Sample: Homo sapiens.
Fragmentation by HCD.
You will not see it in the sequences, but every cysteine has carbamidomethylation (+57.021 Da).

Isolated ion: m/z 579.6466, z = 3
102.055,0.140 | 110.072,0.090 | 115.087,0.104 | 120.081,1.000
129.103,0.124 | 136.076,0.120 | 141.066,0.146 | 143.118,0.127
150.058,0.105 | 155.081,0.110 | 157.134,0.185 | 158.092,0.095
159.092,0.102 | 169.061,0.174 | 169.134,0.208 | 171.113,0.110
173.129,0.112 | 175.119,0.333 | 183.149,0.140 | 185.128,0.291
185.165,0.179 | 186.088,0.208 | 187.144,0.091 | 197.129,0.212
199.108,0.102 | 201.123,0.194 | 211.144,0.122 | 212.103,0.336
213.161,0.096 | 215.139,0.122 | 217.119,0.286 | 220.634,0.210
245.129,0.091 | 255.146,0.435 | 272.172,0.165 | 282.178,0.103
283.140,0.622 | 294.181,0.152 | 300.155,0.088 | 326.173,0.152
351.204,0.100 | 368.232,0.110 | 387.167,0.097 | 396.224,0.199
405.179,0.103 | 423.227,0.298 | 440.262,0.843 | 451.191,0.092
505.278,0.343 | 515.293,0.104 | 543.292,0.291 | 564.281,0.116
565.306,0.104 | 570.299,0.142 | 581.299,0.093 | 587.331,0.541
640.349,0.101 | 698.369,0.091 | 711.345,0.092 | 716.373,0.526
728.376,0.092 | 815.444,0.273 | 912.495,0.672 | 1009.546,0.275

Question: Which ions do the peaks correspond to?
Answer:
- 175.119: y(1)+
- 272.172: y(2)+
- 440.262: y(4)+
- 220.634: y(4)++
- 587.331: y(5)+
- 716.373: y(6)+
- 815.444: y(7)+
- 912.495: y(8)+
- 1009.546: y(9)+
- 505.278: y(9)++
- 186.088: b(2)+
- 283.140: b(3)+
- 581.299: b(6)+
- 728.376: b(7)+
- 570.299: y(5)-NH3+
- 698.369: y(6)-H2O+
- 169.061: b(2)-NH3+
- 451.191: b(5)-NH3+
- 564.281: b(6)-NH3+
- 711.345: b(7)-NH3+
- 158.092: a(2)+
- 255.146: a(3)+
- 157.134: internal-AL-CO
- 169.134: internal-PV-CO
- 185.128: internal-AL
- 197.129: internal-PV
- 212.103: internal-NP
- 245.129: internal-FP
- 294.181: internal-PPV
- 326.173: internal-PVE
- 396.224: internal-PNAL
- 423.227: internal-PPVE
- 543.292: internal-PNALF
- 640.349: internal-PNALFP
- 102.055: imm. E
- 120.081: imm. F

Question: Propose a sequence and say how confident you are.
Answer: ANPNALFPPVEFPAPR - confident, 99%